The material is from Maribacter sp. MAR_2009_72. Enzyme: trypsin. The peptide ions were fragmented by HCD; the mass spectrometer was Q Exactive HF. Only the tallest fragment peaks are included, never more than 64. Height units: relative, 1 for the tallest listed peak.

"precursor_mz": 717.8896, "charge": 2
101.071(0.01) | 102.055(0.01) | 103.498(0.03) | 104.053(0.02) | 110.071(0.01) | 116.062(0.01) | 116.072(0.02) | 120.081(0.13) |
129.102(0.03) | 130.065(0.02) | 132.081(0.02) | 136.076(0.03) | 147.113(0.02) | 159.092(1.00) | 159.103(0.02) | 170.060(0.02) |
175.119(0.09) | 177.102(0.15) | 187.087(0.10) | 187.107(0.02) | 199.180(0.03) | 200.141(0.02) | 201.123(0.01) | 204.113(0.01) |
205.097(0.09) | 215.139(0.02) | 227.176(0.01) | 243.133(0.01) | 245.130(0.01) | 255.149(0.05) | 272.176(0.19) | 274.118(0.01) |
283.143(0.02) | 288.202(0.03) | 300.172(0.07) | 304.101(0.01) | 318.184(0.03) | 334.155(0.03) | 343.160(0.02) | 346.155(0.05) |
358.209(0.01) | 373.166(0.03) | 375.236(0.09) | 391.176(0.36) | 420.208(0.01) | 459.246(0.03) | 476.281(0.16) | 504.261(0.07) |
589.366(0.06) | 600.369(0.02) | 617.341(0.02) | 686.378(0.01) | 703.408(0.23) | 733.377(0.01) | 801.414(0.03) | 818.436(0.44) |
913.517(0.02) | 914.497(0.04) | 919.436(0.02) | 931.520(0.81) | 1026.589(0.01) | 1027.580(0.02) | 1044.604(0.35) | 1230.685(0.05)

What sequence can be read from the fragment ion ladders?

For the precursor at m/z 717.8896 in charge state 2+, the neutral mass is 1433.765 Da.

y series, read from the C-terminus, beginning at water plus a proton (19.018):
y1 175.119: +156.101 = R
y2 288.202: +113.083 = L/I
y3 375.236: +87.034 = S
y4 476.281: +101.045 = T
y5 589.366: +113.085 = L/I
y6 703.408: +114.042 = N
y7 818.436: +115.028 = D
y8 931.520: +113.084 = L/I
y9 1044.604: +113.084 = L/I
y10 1230.685: +186.081 = W
What is left from the last y ion to MH+: 204.09 = possibly F + G (order not shown)

b ladder, starting at 1.007 for a proton, read from the N-terminus:
b2 205.097: +204.090 = possibly F + G (order not shown)
b3 391.176: +186.079 = W
b4 504.261: +113.085 = L/I
b5 617.341: +113.080 = L/I

These steps get as far as <gap 204.090>WLLDNLTSLR, leaving the gaps open. Mass does not tell L from I, so L stands for either.

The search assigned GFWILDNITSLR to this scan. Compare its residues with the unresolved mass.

204.090: GF, 204.090 by calculation
Calculated mass 1433.767 Da; observed 1433.765 Da.

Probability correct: 99%
Ions assigned: 175.119 y1, 288.202 y2, 375.236 y3, 476.281 y4, 589.366 y5, 703.408 y6, 818.436 y7, 931.520 y8, 1044.604 y9, 1230.685 y10, 205.097 b2, 391.176 b3, 504.261 b4, 617.341 b5, 358.209 y3-NH3, 686.378 y6-NH3, 801.414 y7-NH3, 913.517 y8-H2O, 914.497 y8-NH3, 1026.589 y9-H2O, 1027.580 y9-NH3, 187.087 b2-H2O, 373.166 b3-H2O, 177.102 a2, 199.180 int IL-CO, 201.123 int SL, 215.139 int IT, 227.176 int IL, 272.176 int WI-CO, 300.172 int WI, 334.155 int FW, 343.160 int LDN, 120.081 imm(F), 159.092 imm(W)